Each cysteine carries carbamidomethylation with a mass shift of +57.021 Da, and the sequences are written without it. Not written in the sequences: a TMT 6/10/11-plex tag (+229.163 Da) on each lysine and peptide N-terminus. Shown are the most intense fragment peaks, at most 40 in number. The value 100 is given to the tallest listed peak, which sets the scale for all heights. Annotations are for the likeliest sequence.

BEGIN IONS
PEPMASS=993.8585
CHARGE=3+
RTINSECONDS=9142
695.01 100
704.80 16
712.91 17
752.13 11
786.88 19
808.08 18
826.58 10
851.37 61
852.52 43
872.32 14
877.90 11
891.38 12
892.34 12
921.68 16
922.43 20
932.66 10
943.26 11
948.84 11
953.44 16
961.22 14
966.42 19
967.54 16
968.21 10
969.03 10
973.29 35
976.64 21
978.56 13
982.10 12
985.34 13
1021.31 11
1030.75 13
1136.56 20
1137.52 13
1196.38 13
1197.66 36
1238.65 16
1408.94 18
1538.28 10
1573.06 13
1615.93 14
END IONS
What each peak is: 851.37 (y8); 966.42 (y9 +D); 1136.56 (y11 +GL); 973.29 (b7); 695.01 (b11^2); 922.43 (b15^2); 808.08 (b13^2 or y23^3); 872.32 (b6 or b14^2); 852.52 (y8 iso1); 1137.52 (y11 iso1)
Best hit: TVEEALTATNELIQTGLDPSNLAHGR
Match confidence: 60%

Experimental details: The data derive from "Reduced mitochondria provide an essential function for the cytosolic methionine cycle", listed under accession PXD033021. Biological source: Paratrimastix pyriformis. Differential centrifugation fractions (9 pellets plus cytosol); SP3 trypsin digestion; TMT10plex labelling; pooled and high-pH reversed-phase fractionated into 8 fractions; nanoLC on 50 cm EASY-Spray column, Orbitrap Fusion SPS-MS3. Sample details: material: cells; tmt channels: differential centrifugation subcellular fractions (LOPIT). Proteolysis: trypsin. Instrument: Orbitrap Fusion (fragmentation by CID). Fragment tolerance: 0.5 m/z.